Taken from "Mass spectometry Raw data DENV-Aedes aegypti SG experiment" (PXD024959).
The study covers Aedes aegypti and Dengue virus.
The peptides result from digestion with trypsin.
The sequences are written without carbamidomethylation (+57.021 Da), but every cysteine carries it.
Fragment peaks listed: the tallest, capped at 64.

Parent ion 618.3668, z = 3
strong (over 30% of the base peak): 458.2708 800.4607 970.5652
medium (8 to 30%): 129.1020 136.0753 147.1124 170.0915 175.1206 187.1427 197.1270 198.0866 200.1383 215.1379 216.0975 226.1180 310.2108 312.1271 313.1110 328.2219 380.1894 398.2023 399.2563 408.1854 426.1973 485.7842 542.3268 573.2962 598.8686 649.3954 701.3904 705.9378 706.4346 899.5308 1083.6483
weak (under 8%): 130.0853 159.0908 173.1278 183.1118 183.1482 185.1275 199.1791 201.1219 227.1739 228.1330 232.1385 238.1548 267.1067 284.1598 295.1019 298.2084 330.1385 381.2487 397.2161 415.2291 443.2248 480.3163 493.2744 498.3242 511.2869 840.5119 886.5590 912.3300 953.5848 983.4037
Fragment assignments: y1 (175.1206) | y4 (458.2708) | y5 (573.2962) | y6 (701.3904) | y7 (800.4607) | y8 (899.5308) | y9 (970.5652) | y9(2+) (485.7842) | y10 (1083.6483) | y10(2+) (542.3268) | y11(2+) (598.8686) | y12(2+) (649.3954) | y13(2+) (705.9378) | b3 (216.0975) | b4 (330.1385) | b5 (443.2248) | b3-18 (198.0866) | b4-18 (312.1271) | b4-17 (313.1110) | b5-17 (426.1973) | a5 (415.2291) | internal LA (185.1275) | internal IT-28 (187.1427) | internal PV (197.1270) | internal II-28 (199.1791) | internal NI-28 (200.1383) | internal IT (215.1379) | internal II (227.1739) | internal NI (228.1330) | internal PVS (284.1598) | internal IIT-18 (310.2108) | internal IIT (328.2219) | internal TLLA (399.2563) | y13(2+) 13C (706.4346)
Proposed peptide: GGTNIITLLAVVKDPVSR
Posterior probability: 0.99
Mods: none
Calculated monoisotopic mass: 1852.0782 Da
Backbone bonds with an ion: 13 of 17
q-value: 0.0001
Protein's organism: Aedes aegypti
Precursor neutral mass: 1852.079 Da